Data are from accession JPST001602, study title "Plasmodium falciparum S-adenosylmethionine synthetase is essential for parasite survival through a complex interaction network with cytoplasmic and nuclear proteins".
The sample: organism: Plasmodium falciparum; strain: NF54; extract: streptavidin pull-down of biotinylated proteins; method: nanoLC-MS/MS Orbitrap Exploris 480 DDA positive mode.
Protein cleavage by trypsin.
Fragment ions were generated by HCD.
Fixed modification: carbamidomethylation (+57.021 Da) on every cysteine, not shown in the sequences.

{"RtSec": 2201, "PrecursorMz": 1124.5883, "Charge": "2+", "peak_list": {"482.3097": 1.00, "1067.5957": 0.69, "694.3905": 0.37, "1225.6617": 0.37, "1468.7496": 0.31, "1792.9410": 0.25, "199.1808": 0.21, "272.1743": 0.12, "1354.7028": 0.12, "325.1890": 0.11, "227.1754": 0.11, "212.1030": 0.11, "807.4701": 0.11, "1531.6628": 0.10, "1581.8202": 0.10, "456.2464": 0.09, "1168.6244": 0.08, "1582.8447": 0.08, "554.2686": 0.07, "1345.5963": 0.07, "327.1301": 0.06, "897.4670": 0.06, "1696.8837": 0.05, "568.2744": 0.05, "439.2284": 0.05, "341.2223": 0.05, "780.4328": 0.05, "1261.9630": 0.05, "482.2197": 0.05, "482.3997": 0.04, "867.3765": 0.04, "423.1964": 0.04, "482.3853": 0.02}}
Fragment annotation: a(2) (199.1808); internal-PN (212.1030); b(2) (227.1754); y(2) (272.1743); internal-PNL (325.1890); internal-NDP (327.1301); b(3) (341.2223); internal-PNLN (439.2284); b(4) (456.2464); y(4) (482.3097); internal-PNLNE (568.2744); y(6) (694.3905); b(7) (780.4328); y(7) (807.4701); y(9) (1067.5957); y(10) (1168.6244); y(11) (1225.6617); y(12) (1354.7028); y(13) (1468.7496); y(14) (1581.8202); y(16) (1792.9410)
Top hit: LINDPNLNEGTPYLPDPLPR
Conf.: high, 99%
Theoretical neutral mass: 2247.1535 Da | Cleavages seen: 13 of 19 | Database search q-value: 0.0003 | Measured neutral mass: 2247.162 Da | Cleavage: one end was not made by the enzyme